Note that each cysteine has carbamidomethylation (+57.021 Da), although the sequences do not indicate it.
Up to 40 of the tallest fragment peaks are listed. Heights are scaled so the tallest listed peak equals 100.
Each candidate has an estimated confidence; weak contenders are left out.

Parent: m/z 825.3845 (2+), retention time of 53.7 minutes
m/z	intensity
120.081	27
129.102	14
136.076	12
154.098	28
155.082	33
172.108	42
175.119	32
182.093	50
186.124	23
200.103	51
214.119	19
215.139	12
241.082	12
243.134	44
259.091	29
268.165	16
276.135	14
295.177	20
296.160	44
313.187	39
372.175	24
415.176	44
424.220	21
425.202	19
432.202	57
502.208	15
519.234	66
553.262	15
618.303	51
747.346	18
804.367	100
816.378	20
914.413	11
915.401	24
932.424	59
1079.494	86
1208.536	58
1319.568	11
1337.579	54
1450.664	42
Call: QALEEFQGEVSPCR
Match confidence: confident, 99%
Formula: C69H108N20O25S | Calculated mass: 1648.7515 Da | Precursor mass error: +1.8 ppm | Matched intensity: 89% | Cleavages seen: 11 of 13 | Neutral mass: 1648.754 Da
Peaks accounted for: y1 (175.119); y3 (432.202); y4 (519.234); y5 (618.303); y6 (747.346); y7 (804.367); y8 (932.424); y9 (1079.494); y10 (1208.536); y11 (1337.579); y12 (1450.664); b2 (200.103); b3 (313.187); y3-NH3 (415.176); y4-NH3 (502.208); y8-H2O (914.413); y8-NH3 (915.401); y11-H2O (1319.568); b2-H2O (182.093); b3-H2O (295.177); b3-NH3 (296.160); b4-H2O (424.220); b4-NH3 (425.202); b5-H2O (553.262); a2 (172.108); p-H2O++ (816.378); internal LE-CO (215.139); internal EE-H2O (241.082); internal LE (243.134); internal EE (259.091); internal FQ (276.135); internal LEE (372.175); imm(F) (120.081)

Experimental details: Proteins were proteolysed with trypsin. The instrument in this experiment was Q Exactive.